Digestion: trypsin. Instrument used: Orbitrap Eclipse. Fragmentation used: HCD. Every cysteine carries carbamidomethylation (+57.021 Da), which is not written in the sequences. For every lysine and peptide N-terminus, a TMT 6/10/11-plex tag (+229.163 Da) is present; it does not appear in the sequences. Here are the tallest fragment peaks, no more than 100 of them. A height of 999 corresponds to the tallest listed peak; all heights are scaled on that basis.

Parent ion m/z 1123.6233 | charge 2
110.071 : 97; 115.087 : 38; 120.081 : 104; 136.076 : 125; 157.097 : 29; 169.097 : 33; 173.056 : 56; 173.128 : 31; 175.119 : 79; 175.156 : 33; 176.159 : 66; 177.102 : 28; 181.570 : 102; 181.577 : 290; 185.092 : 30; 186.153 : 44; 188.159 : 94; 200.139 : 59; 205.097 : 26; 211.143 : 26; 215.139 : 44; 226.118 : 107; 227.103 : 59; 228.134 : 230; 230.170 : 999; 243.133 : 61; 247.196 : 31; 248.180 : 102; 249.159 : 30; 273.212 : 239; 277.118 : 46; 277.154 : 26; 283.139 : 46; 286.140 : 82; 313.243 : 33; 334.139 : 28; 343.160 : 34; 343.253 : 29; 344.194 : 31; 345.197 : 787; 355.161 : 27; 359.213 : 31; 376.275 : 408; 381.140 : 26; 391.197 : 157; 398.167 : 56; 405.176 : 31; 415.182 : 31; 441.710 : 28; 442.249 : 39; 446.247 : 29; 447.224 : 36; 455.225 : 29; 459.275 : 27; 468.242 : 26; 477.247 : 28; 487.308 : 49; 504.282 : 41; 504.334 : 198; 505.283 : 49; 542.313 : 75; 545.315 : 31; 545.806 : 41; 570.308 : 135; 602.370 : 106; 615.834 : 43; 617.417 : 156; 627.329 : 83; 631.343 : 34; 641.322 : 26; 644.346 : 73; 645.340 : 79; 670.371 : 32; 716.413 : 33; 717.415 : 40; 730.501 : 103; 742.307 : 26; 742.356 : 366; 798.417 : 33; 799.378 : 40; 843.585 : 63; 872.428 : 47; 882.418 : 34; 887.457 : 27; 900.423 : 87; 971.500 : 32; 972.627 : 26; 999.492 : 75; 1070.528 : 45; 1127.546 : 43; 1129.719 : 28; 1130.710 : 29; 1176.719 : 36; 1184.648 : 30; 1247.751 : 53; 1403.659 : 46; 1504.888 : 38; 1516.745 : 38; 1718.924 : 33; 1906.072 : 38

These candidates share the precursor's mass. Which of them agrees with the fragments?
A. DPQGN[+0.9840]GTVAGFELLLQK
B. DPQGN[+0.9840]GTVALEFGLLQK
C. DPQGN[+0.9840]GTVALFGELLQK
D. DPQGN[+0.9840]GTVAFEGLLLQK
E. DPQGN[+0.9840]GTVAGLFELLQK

Option A, DPQGN[+0.9840]GTVAGFELLLQK. Matched b and y ions: 21 for A, 17 for B, 17 for C, 19 for D and 18 for E.

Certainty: very high, 99%
Peak annotations:
376.275	y1
504.334	y2
617.417	y3
730.501	y4
843.585	y5
972.627	y6
1176.719	y8
1247.751	y9
1504.888	y12
345.197	b1
442.249	b2
570.308	b3
627.329	b4
742.356	b5
799.378	b6
900.423	b7
999.492	b8
1070.528	b9
1127.546	b10
1403.659	b12
1516.745	b13
487.308	y2-NH3
882.418	b7-H2O
542.313	a3
872.428	a7
971.500	a8
228.134	int(VAG)
283.139	int(PQG)
334.139	int(GFE)
398.167	int(PQGN[+0.9840])
405.176	int(AGFE)
447.224	int(GFEL)
120.081	immonium F
230.170	intact tag